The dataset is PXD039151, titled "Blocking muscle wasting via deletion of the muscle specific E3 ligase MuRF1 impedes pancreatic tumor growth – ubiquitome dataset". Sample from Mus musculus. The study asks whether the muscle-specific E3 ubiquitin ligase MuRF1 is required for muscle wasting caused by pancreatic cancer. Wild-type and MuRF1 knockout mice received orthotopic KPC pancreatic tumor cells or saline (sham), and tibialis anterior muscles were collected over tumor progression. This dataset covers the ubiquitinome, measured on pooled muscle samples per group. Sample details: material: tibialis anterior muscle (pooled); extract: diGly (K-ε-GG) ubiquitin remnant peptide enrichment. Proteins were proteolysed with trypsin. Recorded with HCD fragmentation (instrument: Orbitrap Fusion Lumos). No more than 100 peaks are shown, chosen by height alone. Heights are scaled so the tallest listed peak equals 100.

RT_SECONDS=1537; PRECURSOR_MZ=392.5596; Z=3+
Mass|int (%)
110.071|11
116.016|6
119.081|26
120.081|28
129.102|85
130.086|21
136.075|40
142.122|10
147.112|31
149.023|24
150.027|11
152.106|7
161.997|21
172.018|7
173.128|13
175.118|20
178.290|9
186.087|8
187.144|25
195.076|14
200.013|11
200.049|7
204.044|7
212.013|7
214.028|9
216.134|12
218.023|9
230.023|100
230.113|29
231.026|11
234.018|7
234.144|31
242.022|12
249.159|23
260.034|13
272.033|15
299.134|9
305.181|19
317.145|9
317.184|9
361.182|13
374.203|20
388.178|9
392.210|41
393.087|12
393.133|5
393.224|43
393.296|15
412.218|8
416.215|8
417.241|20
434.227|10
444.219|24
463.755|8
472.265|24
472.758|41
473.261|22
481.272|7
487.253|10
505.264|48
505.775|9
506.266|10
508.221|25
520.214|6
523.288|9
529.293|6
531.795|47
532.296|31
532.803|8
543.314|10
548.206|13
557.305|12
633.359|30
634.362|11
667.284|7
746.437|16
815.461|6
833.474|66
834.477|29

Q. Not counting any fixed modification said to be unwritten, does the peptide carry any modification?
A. Modifications to report: none.

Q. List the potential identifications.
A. ITQSLKAEASK, probability 0.99

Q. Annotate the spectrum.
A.
129.10: y1-H2O
833.47: y8
505.26: y5
531.80: y10^2+
472.76: y9-NH3^2+
147.11: y1
532.30: y10^2+ isotope
234.14: y2
633.36: y6
834.48: y8 isotope
230.11: int. TQ
187.14: a2
472.27: y9-H2O^2+
473.26: y9-NH3^2+ isotope
130.09: y1-NH3
417.24: y8^2+
305.18: y3
746.44: y7
216.13: y2-H2O
634.36: y6 isotope
434.23: y4
506.27: y5 isotope
487.25: y5-H2O
543.31: b5
299.13: int. TQS-H2O
523.29: y10-NH3^2+
317.18: y6^2+
317.15: int. TQS
412.22: b4-H2O
416.22: y4-H2O
481.27: y9^2+
815.46: y8-H2O